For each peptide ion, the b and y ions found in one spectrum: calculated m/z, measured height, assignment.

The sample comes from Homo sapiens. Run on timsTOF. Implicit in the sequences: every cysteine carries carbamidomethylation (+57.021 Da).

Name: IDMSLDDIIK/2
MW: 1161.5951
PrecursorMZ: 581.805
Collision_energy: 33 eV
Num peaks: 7
560.275 100 b5
603.335 91 y5
716.419 44 y6
790.329 74 b7
803.451 91 y7
934.491 95 y8
1049.518 71 y9

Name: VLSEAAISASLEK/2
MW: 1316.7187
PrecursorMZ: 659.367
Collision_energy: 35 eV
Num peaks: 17
213.160 55 b2
276.155 45 y2
300.192 41 b3
389.239 41 y3
429.234 39 b4
476.271 35 y4
500.271 51 b5
547.309 41 y5
571.309 70 b6
634.341 61 y6
747.425 43 y7
771.425 19 b8
818.462 87 y8
889.499 100 y9
1018.542 35 y10
1105.573 73 y11
1218.658 19 y12

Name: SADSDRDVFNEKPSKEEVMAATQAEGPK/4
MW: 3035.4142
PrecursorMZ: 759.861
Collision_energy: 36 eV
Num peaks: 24
301.187 38 y3
423.683 72 b8++
430.230 78 y4
436.727 68 y9++
497.217 90 b9++
501.267 48 y5
554.239 89 b10++
618.760 59 b11++
629.325 100 y6
632.263 54 b6
730.373 45 y7
731.334 74 b13++
747.290 49 b7
801.410 60 y8
836.914 89 y16++
838.897 40 b15++
846.359 37 b8
872.447 46 y9
903.419 55 b16++
993.427 39 b9
1003.488 42 y10
1017.474 71 b18++
1096.039 44 y20++
1236.513 45 b11

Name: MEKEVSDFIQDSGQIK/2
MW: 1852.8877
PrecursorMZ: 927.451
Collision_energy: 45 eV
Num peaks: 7
518.228 11 b4
532.309 77 y5
617.296 100 b5
704.328 55 b6
888.479 64 y8
1237.606 12 y11
1336.674 49 y12

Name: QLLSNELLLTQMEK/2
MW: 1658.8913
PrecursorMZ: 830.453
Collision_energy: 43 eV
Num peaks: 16
355.234 35 b3
407.196 53 y3
535.254 53 y4
556.309 34 b5
636.302 36 y5
685.352 27 b6
749.386 100 y6
798.436 51 b7
862.470 58 y7
911.520 31 b8
975.554 37 y8
1024.604 12 b9
1104.597 15 y9
1218.640 25 y10
1305.672 18 y11
1418.756 25 y12

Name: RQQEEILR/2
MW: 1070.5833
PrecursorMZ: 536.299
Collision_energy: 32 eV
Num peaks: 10
401.287 71 y3
413.226 87 b3
530.330 43 y4
542.268 32 b4
659.372 26 y5
671.311 100 b5
784.395 69 b6
787.431 54 y6
897.479 75 b7
915.489 22 y7